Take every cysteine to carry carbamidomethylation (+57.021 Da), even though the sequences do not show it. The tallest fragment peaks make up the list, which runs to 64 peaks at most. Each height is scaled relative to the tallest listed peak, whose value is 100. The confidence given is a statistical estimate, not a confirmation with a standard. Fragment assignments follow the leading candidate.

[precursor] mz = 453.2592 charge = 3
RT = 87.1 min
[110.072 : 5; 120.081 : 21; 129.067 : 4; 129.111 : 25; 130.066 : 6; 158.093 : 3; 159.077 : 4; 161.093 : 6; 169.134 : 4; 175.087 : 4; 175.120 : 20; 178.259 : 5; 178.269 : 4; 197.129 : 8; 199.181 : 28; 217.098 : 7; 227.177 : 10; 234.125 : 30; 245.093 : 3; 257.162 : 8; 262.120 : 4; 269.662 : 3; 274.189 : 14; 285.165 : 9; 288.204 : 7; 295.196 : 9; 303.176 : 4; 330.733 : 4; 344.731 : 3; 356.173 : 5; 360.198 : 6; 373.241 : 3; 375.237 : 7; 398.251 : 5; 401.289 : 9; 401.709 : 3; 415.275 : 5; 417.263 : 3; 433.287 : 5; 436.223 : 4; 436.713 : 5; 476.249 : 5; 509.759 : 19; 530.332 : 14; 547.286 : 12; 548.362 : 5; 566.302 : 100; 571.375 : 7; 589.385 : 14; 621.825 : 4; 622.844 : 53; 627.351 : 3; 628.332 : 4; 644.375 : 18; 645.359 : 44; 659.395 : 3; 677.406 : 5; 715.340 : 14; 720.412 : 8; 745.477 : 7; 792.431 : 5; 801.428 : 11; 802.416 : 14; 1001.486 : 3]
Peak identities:
- 175.120: y1 +R
- 360.198: y3 +NA
- 715.340: y6 +PEE
- 436.223: y7²⁺ +R
- 509.759: y8²⁺ +F
- 566.302: y9²⁺ +L
- 622.844: y10²⁺ +L
- 227.177: b2 +IL
- 158.093: y1-NH3
- 1001.486: y8-NH3
- 199.181: a2
- 417.263: LFR internal
- 120.081: immonium F
Top candidate: ILLFRPEENAR, near certain
Modified residues: none | Elemental formula: C61H100N18O17 | Calculated mass: 1356.7514 Da | Explained intensity: 41% | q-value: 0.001 | Organism: Rhizobium etli | Residues whose order the peaks leave open: P6-E8, N9-A10

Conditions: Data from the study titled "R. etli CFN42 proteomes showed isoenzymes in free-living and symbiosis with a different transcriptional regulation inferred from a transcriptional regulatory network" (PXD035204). This sample is of Rhizobium etli CFN 42 origin. Recorded for this sample: strain: CFN42; material: bacteroids from root nodules; setting: symbiosis with Phaseolus vulgaris; time: 18 days post-inoculation. Proteins were subjected to digestion with trypsin. The instrument in this experiment was LTQ; ions were fragmented by HCD.